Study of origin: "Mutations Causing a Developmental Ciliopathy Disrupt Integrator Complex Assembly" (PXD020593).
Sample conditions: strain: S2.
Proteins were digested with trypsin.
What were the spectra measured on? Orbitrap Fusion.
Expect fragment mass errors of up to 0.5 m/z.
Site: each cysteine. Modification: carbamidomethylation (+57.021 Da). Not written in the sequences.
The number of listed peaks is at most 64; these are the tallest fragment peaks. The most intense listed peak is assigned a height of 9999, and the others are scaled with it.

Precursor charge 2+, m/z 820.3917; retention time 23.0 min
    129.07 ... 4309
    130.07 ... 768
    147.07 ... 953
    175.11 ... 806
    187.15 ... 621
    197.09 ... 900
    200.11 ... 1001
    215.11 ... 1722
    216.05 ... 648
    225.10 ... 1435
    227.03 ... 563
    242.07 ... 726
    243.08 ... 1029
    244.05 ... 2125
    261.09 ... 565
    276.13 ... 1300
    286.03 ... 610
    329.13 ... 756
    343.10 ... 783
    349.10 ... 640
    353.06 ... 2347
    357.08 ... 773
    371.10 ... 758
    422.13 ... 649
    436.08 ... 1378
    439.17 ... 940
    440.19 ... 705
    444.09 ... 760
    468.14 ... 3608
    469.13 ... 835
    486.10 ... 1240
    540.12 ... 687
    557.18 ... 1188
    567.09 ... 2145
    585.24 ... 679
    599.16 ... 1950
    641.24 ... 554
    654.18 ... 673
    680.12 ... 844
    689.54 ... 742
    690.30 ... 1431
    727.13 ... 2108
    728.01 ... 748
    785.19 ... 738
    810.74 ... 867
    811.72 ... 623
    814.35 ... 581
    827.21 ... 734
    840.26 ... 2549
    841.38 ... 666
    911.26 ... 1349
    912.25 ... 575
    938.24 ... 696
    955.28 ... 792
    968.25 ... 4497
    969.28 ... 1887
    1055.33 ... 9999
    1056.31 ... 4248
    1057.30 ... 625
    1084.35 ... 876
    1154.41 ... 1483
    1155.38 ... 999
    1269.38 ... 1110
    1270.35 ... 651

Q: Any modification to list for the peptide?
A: No, nothing to report.

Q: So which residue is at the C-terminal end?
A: Arginine (R)

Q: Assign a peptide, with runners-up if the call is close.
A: ELQDVSGALQCYTR, very strong, 99%

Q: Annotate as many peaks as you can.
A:
- y1, 175.11
- y2, 276.13
- y3, 439.17
- y4, 599.16
- y5, 727.13
- y6, 840.26
- y7, 911.26
- y8, 968.25
- y9, 1055.33
- y10, 1154.41
- y11, 1269.38
- b2, 243.08
- b3, 371.10
- b4, 486.10
- b5, 585.24
- y3-NH3, 422.13
- y12-H2O++, 690.30
- b2-H2O, 225.10
- b3-H2O, 353.06
- b4-H2O, 468.14
- b5-H2O, 567.09
- b6-H2O, 654.18
- a2, 215.11
- a3, 343.10
- a5, 557.18
- y5 iso1, 728.01
- y6 iso1, 841.38
- y7 iso1, 912.25
- y8 iso1, 969.28
- y9 iso1, 1056.31
- y10 iso1, 1155.38
- y11 iso1, 1270.35

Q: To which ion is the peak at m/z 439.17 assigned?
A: mz=439.17; ion=y3; description=the last 3 residues (YTR), charge 1+

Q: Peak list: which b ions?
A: b2, b3, b4 and b5.

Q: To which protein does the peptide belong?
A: UDP-N-acetylglucosamine--peptide N-acetylglucosaminyltransferase 110 kDa subunit (sxc, Q7KJA9, Drosophila melanogaster), residues 436 to 449.